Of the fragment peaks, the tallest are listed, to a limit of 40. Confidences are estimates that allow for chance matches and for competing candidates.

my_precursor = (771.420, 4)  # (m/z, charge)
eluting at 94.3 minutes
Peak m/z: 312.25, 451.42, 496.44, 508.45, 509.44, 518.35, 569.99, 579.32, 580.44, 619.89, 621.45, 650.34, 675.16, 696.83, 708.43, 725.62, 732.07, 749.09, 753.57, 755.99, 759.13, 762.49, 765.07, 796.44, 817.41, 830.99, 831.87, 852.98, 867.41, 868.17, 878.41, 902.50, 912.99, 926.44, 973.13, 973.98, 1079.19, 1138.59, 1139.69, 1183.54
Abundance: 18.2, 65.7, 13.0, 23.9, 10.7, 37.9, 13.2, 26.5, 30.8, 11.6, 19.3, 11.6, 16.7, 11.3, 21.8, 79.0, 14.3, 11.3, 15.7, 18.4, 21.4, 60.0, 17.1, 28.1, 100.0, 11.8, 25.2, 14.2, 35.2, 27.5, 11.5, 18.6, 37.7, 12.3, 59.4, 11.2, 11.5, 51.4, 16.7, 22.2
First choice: [+304.2071]-NVPPPSIEPLTPPPQYDEVQEK[+304.2071]
Reliability: probable, 90%
Molecular formula: C128[13C]14H222N28[15N]4O43; Theoretical neutral mass: 3081.6520 Da; Bonds covered: 7 of 21; Species: Homo sapiens; Precursor neutral mass: 3081.651 Da; Stretches of unproven order: N1-V2, P3-E8, P9-L10, P12-V19
Identified fragments: y1 at 451.42, b2 at 518.35, b8^2 at 569.99, y2 at 580.44, b10^2 at 675.16, y3 at 708.43, b11^2 at 725.62, b12-18^2 at 765.07, y11^2 at 817.41, y14^2 at 973.13, b8 or b18^2 at 1138.59

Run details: Sample species: Homo sapiens. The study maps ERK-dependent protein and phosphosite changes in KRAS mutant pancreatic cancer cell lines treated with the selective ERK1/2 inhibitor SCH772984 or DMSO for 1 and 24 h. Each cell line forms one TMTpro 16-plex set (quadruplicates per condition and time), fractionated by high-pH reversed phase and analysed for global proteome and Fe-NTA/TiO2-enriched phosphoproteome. Recorded for this sample: material: cultured cells; health: pancreatic ductal adenocarcinoma (KRAS mutant); extract: total peptides (global proteome); multiplexed conditions: SCH772984 1 uM vs vehicle (DMSO), 1 h and 24 h; fraction: 16. Digestion was done with trypsin. The instrument was Orbitrap Fusion Lumos, and the fragmentation method was CID. Fragment masses are of low resolution, good to about 0.5 m/z.